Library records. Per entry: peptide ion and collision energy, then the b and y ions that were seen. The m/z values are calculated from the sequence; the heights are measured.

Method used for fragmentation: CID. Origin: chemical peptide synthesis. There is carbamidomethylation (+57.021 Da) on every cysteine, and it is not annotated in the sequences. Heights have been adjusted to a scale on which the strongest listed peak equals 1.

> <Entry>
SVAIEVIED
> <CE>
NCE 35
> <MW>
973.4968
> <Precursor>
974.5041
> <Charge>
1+
  Ion m/z    height Annotation
   371.23      0.08        b4
   376.17      0.03        y3
   475.24      0.05        y4
   500.27      0.23        b5
   599.34      0.84        b6
   604.28      0.25        y5
   712.42      0.75        b7
   717.37      0.11        y6
   788.40      0.10        y7
   841.47      1.00        b8
   887.47      0.01        y8

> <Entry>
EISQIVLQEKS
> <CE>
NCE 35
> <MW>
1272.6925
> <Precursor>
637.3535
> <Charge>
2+
  Ion m/z    height Annotation
   234.14      0.14        y2
   243.13      0.08        b2
   330.17      0.02        b3
   352.20      0.01      y6++
   363.19      0.25        y3
   458.22      0.07        b4
   491.25      0.55        y4
   516.29      0.21      y9++
   571.31      0.31        b5
   572.83      0.02     y10++
   584.83      0.29     b10++
   604.33      1.00        y5
   670.38      0.66        b6
   703.40      0.87        y6
   783.46      0.40        b7
   816.48      0.34        y7
   911.52      0.26        b8
   944.54      0.09        y8
  1031.57      0.47        y9
  1040.56      0.45        b9
  1144.66      0.01       y10
  1168.66      0.01       b10

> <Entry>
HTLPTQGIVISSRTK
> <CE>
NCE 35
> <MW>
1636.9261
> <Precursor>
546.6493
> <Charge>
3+
  Ion m/z    height Annotation
   202.63      0.01      y3++
   225.13      0.02      b4++
   239.11      0.22        b2
   246.15      0.02      y4++
   248.16      0.04        y2
   275.65      0.03      b5++
   289.67      0.05      y5++
   339.68      0.03      b6++
   346.21      0.26      y6++
   352.20      0.05        b3
   368.19      0.34      b7++
   395.74      0.30      y7++
   404.26      0.06        y3
   424.73      0.24      b8++
   449.25      0.03        b4
   452.28      0.12      y8++
   474.27      0.25      b9++
   480.80      0.16      y9++
   491.29      0.37        y4
   550.30      0.02        b5
   574.33      0.06     b11++
   578.33      1.00        y5
   595.35      0.06     y11++
   617.84      0.03     b12++
   643.88      0.47     y12++
   678.36      0.11        b6
   691.41      0.98        y6
   695.89      0.16     b13++
   700.42      0.97     y13++
   735.38      0.60        b7
   746.42      0.21     b14++
   750.94      0.86     y14++
   790.48      0.73        y7
   848.46      0.33        b8
   903.56      0.04        y8
   947.53      0.21        b9
   960.58      0.05        y9
  1060.61      0.02       b10
  1286.74      0.01       y12

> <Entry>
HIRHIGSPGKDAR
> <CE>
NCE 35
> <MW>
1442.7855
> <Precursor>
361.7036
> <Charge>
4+
  Ion m/z    height Annotation
   163.76      0.01     y4+++
   175.12      0.08        y1
   181.10      0.01      y3++
   182.77      0.01     y5+++
   204.13      0.01      b3++
   215.12      0.01     y6+++
   219.80      0.01     b5+++
   238.81      0.01     b6+++
   244.13      0.01     y7+++
   245.14      0.01      y4++
   246.16      1.00        y2
   251.15      0.02        b2
   263.14      0.01     y8+++
   267.82      0.01     b7+++
   272.66      0.01      b4++
   300.17      0.01     b8+++
   300.83      0.01     y9+++
   319.18      0.01     b9+++
   322.18      0.04      y6++
   329.20      0.02      b5++
   346.52      0.07    y10+++
   361.18      0.01        y3
   365.70      0.01      y7++
   394.21      0.08      y8++
   398.55      0.04    y11+++
   400.22      0.16    b11+++
   401.23      0.10      b7++
   407.25      0.02        b3
   423.90      0.01    b12+++
   436.25      0.16    y12+++
   449.75      0.01      b8++
   450.75      0.04      y9++
   478.26      0.14      b9++
   489.28      0.01        y4
   519.28      0.01     y10++
   542.31      0.02     b10++
   544.31      0.01        b4
   546.30      0.02        y5
   597.33      0.01     y11++
   635.34      0.01     b12++
   643.35      0.01        y6
   657.39      0.01        b5
   714.42      0.01        b6
   787.41      0.01        y8
   801.45      0.01        b7

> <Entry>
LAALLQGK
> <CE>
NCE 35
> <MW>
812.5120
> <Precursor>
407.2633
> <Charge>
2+
  Ion m/z    height Annotation
   147.11      0.01        y1
   185.13      0.32        b2
   204.13      0.03        y2
   223.14      0.01      y4++
   256.17      0.11        b3
   315.20      0.04      y6++
   332.19      0.07        y3
   350.72      0.01      y7++
   369.25      0.11        b4
   445.28      0.26        y4
   482.33      0.05        b5
   558.36      0.17        y5
   610.39      0.03        b6
   629.40      1.00        y6
   667.41      0.01        b7
   700.44      0.11        y7

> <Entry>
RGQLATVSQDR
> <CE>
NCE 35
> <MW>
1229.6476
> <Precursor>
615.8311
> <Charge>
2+
  Ion m/z    height Annotation
   175.12      0.09        y1
   214.13      0.01        b2
   290.15      0.02        y2
   314.18      0.03      b6++
   342.19      0.02        b3
   353.18      0.01      y6++
   363.72      0.01      b7++
   407.23      0.01      b8++
   418.20      0.02        y3
   445.24      0.01      y8++
   455.27      0.05        b4
   471.26      0.05      b9++
   505.24      0.06        y4
   509.27      0.03      y9++
   526.31      0.12        b5
   528.78      0.01     b10++
   537.78      0.01     y10++
   604.30      0.03        y5
   627.36      0.09        b6
   705.35      0.06        y6
   726.43      0.33        b7
   776.39      0.11        y7
   813.46      0.11        b8
   889.47      0.06        y8
   941.52      0.11        b9
  1017.53      0.05        y9
  1056.54      1.00       b10
  1074.55      0.31       y10

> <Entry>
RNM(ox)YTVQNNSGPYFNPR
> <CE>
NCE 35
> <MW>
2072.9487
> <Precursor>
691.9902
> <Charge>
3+
  Ion m/z    height Annotation
   271.15      0.01        b2
   272.17      0.26        y2
   291.13      0.01      b4++
   341.65      0.02      b5++
   386.21      0.45        y3
   391.19      0.03      b6++
   397.20      0.38      y6++
   418.19      0.02        b3
   425.71      0.24      y7++
   455.22      0.05      b7++
   469.23      0.08      y8++
   512.24      0.12      b8++
   526.25      0.07      y9++
   533.28      0.25        y4
   569.26      0.37      b9++
   581.25      0.08        b4
   583.27      0.18     y10++
   612.77      1.00     b10++
   641.29      0.36     b11++
   647.30      0.33     y11++
   682.30      0.12        b5
   696.35      0.03        y5
   771.34      0.09     b13++
   781.37      0.29        b6
   793.40      0.54        y6
   828.89      0.09     y14++
   844.88      0.46     b14++
   850.42      0.64        y7
   901.90      0.58     b15++
   902.41      0.58     y15++
   909.42      0.20        b7
   937.45      0.32        y8
   950.43      0.02     b16++
  1023.47      0.08        b8
  1051.50      0.07        y9
  1137.51      0.05        b9
  1165.54      0.07       y10
  1224.54      0.07       b10
  1281.56      0.10       b11
  1293.60      0.01       y11
  1378.62      0.01       b12
  1802.79      0.01       b15

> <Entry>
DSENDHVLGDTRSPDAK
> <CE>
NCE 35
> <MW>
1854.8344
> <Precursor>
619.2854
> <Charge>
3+
  Ion m/z    height Annotation
   203.07      0.01        b2
   218.15      0.17        y2
   259.13      0.01      y5++
   332.11      0.01        b3
   333.18      0.01        y3
   387.71      0.38      y7++
   430.23      0.01        y4
   445.22      0.01      y8++
   446.15      0.01        b4
   455.70      0.01      b8++
   473.73      0.01      y9++
   484.21      0.01      b9++
   517.26      0.01        y5
   530.28      0.03     y10++
   541.72      0.01     b10++
   561.18      0.01        b5
   579.81      0.02     y11++
   648.34      0.04     y12++
   670.30      0.01     b12++
   673.36      0.01        y6
   698.24      0.01        b6
   705.85      0.02     y13++
   713.81      0.02     b13++
   762.87      0.09     y14++
   774.41      0.01        y7
   797.31      0.03        b7
   819.85      1.00     b15++
   827.40      0.04     y15++
   855.37      0.04     b16++
   910.39      0.02        b8
   946.46      0.01        y9
   967.41      0.01        b9
  1059.54      0.01       y10
  1082.44      0.18       b10
  1183.49      0.01       b11
  1339.59      0.01       b12
  1410.70      0.01       y13

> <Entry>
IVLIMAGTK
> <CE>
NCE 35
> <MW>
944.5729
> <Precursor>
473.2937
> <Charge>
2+
  Ion m/z    height Annotation
   147.11      0.01        y1
   213.16      0.30        b2
   248.16      0.01        y2
   254.13      0.01      y5++
   305.18      0.02        y3
   326.24      0.10        b3
   367.22      0.06      y7++
   376.22      0.04        y4
   416.75      0.02      y8++
   439.33      0.06        b4
   507.26      0.11        y5
   570.37      0.03        b5
   620.34      0.17        y6
   641.41      0.02        b6
   698.43      0.12        b7
   733.43      1.00        y7
   799.47      0.02        b8
   832.50      0.02        y8

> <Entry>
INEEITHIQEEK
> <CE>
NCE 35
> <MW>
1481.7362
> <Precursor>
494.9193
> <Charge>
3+
  Ion m/z    height Annotation
   147.11      0.01        y1
   228.13      0.09        b2
   267.13      0.01      y4++
   276.16      0.06        y2
   323.67      0.01      y5++
   357.18      0.03        b3
   392.20      0.04      y6++
   405.20      0.01        y3
   419.21      0.01      b7++
   442.73      0.11      y7++
   475.75      0.01      b8++
   486.22      0.02        b4
   499.27      0.05      y8++
   533.26      0.02        y4
   539.78      0.01      b9++
   563.79      0.19      y9++
   599.30      0.01        b5
   604.30      0.06     b10++
   628.31      1.00     y10++
   646.34      0.04        y5
   685.33      0.95     y11++
   700.35      0.01        b6
   783.40      0.02        y6
   837.41      0.01        b7
   884.45      0.01        y7
   950.49      0.01        b8
   997.53      0.01        y8
  1078.55      0.01        b9
  1126.57      0.01        y9
  1207.60      0.01       b10

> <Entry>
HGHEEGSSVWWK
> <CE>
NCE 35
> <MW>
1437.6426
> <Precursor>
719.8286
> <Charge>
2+
  Ion m/z    height Annotation
   324.13      0.02      b6++
   332.15      0.02        b3
   333.19      0.17        y2
   367.65      0.01      b7++
   411.16      0.01      b8++
   425.22      0.01      y7++
   460.70      0.01      b9++
   461.19      0.08        b4
   519.27      0.20        y3
   553.74      0.07     b10++
   554.26      0.07      y9++
   590.23      0.10        b5
   618.34      0.04        y4
   622.79      1.00     y10++
   646.78      0.10     b11++
   647.25      0.10        b6
   651.30      0.53     y11++
   705.37      0.07        y5
   734.29      0.03        b7
   792.40      0.03        y6
   821.32      0.02        b8
   849.43      0.16        y7
   920.39      0.19        b9
   978.47      0.22        y8
  1106.46      0.37       b10
  1107.51      0.48        y9
  1244.57      0.37       y10
  1292.54      0.11       b11
  1301.59      0.05       y11